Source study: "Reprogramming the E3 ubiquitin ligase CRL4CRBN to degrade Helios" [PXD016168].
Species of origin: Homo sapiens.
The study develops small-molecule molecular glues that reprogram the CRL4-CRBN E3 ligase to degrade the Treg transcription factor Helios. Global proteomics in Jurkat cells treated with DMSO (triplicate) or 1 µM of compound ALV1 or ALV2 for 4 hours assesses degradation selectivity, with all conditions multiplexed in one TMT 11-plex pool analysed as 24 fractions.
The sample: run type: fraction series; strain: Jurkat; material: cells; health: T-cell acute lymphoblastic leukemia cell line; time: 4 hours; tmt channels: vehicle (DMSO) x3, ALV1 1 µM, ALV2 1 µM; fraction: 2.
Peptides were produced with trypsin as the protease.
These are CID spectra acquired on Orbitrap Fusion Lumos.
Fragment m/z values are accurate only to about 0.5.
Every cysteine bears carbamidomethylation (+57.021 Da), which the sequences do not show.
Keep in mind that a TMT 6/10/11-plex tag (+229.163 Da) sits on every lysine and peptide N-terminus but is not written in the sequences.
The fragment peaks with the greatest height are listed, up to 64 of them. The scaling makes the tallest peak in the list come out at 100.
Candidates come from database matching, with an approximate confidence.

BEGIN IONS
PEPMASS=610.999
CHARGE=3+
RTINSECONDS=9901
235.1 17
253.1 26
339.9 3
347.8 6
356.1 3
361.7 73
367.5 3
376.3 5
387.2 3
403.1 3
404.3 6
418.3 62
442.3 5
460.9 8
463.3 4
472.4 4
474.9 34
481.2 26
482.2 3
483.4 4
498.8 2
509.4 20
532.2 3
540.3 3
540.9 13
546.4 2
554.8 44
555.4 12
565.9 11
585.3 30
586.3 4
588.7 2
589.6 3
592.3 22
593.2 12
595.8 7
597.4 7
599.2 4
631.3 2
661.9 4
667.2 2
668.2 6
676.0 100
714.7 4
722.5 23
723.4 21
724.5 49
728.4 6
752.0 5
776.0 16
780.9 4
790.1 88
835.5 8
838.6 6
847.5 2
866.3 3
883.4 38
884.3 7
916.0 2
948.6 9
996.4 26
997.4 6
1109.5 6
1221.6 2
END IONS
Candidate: EIIHLLCIEPMPH [very high]
Mods: only the fixed ones
Chemical formula: C80[13C]4H136N19[15N]O21S2
Calculated monoisotopic mass: 1829.9735 Da
Explained intensity: 78%
From protein: E3 ubiquitin-protein ligase UBR1 (UBR1, Q8IWV7)
Location: 771-783
Organism: Homo sapiens
Neutral mass: 1829.975 Da
Identified fragments: 676.0 (b9(2+)); 790.1 (b11(2+)); 361.7 (b4(2+)); 418.3 (b5(2+)); 724.5 (b10(2+)); 554.8 (b7(2+)); 883.4 (y7); 474.9 (b6(2+)); 585.3 (b3); 481.2 (y4); 253.1 (y2); 996.4 (y8); 722.5 (b4); 592.3 (y5-H2O); 235.1 (y2-H2O); 555.4 (y9(2+)); 948.6 (b6); 835.5 (b5); 884.3 (y7 13C); 997.4 (y8 13C); 838.6 (b12(2+)); 1109.5 (y9); 442.3 (y7(2+)); 586.3 (b3 13C); 472.4 (b2); 780.9 (b11-H2O(2+)); 463.3 (y4-H2O); 482.2 (y4 13C); 498.8 (y8(2+)); 1221.6 (b8)